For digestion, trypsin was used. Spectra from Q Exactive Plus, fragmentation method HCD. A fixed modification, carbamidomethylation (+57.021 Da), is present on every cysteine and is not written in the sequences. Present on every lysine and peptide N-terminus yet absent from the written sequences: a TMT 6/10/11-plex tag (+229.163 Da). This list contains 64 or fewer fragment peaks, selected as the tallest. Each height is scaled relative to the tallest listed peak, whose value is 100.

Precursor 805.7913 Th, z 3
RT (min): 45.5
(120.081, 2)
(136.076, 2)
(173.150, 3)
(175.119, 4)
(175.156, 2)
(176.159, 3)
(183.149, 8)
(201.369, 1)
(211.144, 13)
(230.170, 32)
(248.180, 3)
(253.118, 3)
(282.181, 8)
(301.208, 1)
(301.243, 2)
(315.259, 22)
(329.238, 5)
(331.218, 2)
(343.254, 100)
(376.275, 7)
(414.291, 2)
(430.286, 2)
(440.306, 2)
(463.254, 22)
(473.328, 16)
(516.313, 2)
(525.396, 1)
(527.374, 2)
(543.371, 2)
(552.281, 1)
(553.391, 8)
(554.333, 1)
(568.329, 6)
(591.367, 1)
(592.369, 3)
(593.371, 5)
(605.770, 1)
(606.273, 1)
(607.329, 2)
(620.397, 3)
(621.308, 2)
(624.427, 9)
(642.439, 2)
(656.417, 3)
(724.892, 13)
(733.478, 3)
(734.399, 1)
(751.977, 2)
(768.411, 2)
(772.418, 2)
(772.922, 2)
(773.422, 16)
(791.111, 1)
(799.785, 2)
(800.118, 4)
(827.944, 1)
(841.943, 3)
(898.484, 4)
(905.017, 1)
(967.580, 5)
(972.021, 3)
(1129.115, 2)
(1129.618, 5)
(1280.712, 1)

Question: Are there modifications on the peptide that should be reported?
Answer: Yes, it bears deamidation on N9.

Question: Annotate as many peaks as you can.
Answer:
mz,ion
376.28,y1
473.33,y2
620.40,y3
733.48,y4
967.58,y6
1280.71,y9
905.02,y12++
331.22,b1
607.33,b3
568.33,b6++
724.89,b9++
768.41,b10++
841.94,b11++
898.48,b12++
972.02,b13++
799.79,p-H2O+++
800.12,p-NH3+++
120.08,imm. F
230.17,cleaved tag

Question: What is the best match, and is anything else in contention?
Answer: TFEGNKPTN[Deamidated]SFLFPK
Probability correct: 0.98